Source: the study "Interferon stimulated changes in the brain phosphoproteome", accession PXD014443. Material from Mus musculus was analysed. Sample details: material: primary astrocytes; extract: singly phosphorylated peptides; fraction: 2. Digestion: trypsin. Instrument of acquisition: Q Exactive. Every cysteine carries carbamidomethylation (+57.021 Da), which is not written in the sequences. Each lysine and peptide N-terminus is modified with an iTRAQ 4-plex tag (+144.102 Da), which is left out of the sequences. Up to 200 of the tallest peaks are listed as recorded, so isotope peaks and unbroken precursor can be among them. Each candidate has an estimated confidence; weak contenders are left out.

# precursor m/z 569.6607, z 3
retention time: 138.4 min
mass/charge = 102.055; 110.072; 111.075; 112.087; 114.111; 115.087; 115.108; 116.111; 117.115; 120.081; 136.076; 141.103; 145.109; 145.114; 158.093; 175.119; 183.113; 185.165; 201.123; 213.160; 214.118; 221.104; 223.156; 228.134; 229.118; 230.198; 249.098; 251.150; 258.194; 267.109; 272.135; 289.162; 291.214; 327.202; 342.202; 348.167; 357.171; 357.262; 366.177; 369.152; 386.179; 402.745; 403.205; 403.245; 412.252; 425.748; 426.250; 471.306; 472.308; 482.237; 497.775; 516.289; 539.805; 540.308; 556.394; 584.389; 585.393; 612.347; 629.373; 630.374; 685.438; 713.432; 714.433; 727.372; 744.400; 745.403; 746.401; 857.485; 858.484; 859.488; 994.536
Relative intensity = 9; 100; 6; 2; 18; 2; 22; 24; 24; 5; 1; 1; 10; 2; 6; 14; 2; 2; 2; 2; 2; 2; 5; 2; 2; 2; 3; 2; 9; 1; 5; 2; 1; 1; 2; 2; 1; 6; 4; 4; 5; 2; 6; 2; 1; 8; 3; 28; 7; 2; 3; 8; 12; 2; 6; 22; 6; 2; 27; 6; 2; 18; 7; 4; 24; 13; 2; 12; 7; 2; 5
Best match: LVNLQ[+0.9840]HLDLLNNR [0.99]
PTMs: deamidation on Q5; Mass error: +0.3 ppm; Matched intensity: 92%; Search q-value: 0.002; Protein match: Leucine-rich repeat-containing protein 59 (Lrrc59, Q922Q8); Position in protein: 84-96; Protein's organism: Mus musculus; Order not shown by the fragments: none
Peak labels:
175.119 → y1
289.162 → y2
403.205 → y3
516.289 → y4
629.373 → y5
744.400 → y6
857.485 → y7
994.536 → y8
497.775 → y8++
258.194 → b1
357.262 → b2
471.306 → b3
584.389 → b4
713.432 → b5
425.748 → b6++
539.805 → b8++
158.093 → y1-NH3
272.135 → y2-NH3
386.179 → y3-NH3
612.347 → y5-NH3
727.372 → y6-NH3
230.198 → a1
556.394 → a4
685.438 → a5
201.123 → int LD-CO
214.118 → int VN
223.156 → int HL-CO
228.134 → int NL
229.118 → int LD
251.150 → int HL
267.109 → int Q[+0.9840]H
327.202 → int VNL
342.202 → int LDL
366.177 → int HLD
110.072 → immonium H
112.087 → immonium R-NH3
145.109 → tag ion
114.111 → reporter
115.108 → reporter
116.111 → reporter
117.115 → reporter
111.075 → immonium H iso1
426.250 → b6++ iso1
472.308 → b3 iso1
540.308 → b8++ iso1
585.393 → b4 iso1
630.374 → y5 iso1
714.433 → b5 iso1
745.403 → y6 iso1
746.401 → y6 iso2
858.484 → y7 iso1
859.488 → y7 iso2